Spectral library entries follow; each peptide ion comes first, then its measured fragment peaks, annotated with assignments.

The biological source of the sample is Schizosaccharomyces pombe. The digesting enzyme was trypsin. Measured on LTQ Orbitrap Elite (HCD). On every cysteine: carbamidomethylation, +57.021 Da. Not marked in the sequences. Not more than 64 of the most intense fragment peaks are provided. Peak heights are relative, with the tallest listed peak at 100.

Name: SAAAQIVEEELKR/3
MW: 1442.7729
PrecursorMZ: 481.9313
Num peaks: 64
131.081 75 a2
131.088 1
143.081 10 internal AA
159.076 59 b2
175.119 5 y1
178.053 3
183.077 3
185.092 4
185.165 2 internal IV-CO
197.130 1
200.103 11 internal AQ
212.103 2 b3-H2O
213.161 1 internal IV
214.155 6 internal QI-CO
230.113 25 b3
242.150 3 internal QI
271.048 2
271.140 22 internal AAQ
273.156 1 a4
301.150 5 b4
303.214 3 y2
313.187 4 internal AQI
337.696 2 y5++
342.175 2 internal AAAQ
356.227 4
360.929 1
375.879 3
381.885 1
384.222 7 internal AAQI
393.210 2 y6-H2O++
399.891 1
402.216 5 y6++
405.561 3 y10+++
416.295 3 y3
418.085 1
429.244 2 y11+++
451.750 16 y7++
452.919 2 y12+++
456.250 2
475.929 3 precursor-H2O+++
508.291 25 y8++
542.295 2 b6
545.338 6 y4
563.318 15 y9-H2O++
563.810 28 y9-NH3++
572.321 25 y9++
590.324 3
599.332 2 y10-NH3++
607.840 44 y10++
612.334 1
612.816 1
634.846 4 y11-NH3++
643.358 100 y11++
643.933 1
674.380 9 y5
678.878 10 y12++
680.837 1
785.410 2 y6-H2O
803.425 29 y6
902.494 39 y7
905.172 1
927.745 1
1015.577 18 y8
1421.704 1
Confidence in the match: high

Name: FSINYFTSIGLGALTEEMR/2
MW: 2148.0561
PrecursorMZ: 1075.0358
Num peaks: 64
120.082 8 F immonium
141.850 4
153.078 5
175.119 7 y1
228.136 5
235.107 10 b2
250.120 5 internal NY-CO
278.115 7 internal NY
306.161 8 y2
315.167 10 internal SIN
330.181 14 b3-H2O
417.215 5
425.182 12 internal NYF
435.203 10 y3
460.222 7
462.233 18 b4
478.232 7
494.203 10
508.222 4
526.230 6 internal NYFT
564.241 10 y4
580.280 9
597.303 14 a5
607.287 18 b5-H2O
608.274 10 b5-NH3
625.298 24 b5
665.290 17 y5
708.336 10
726.347 6
727.342 8
742.325 5
744.369 6 a6
754.357 7 b6-H2O
755.347 8 b6-NH3
772.368 11 b6
778.375 22 y6
807.402 7
849.405 16 y7
855.401 9 b7-H2O
873.411 10 b7
892.434 4 y16-H2O++
906.434 82 y8
924.423 8
925.411 5
942.429 17 b8-H2O
960.440 6 b8
1019.517 34 y9
1037.501 8
1038.502 8
1055.523 17 b9-H2O
1057.509 9
1066.020 7 precursor-H2O++
1066.524 11 precursor-NH3++
1078.527 4
1112.526 6 b10-H2O
1189.621 42 y11
1243.626 4 b11
1276.652 67 y12
1377.699 100 y13
1506.765 5 y14-H2O
1524.773 79 y14
1687.824 25 y15
1801.888 15 y16
1802.866 13
Confidence in the match: high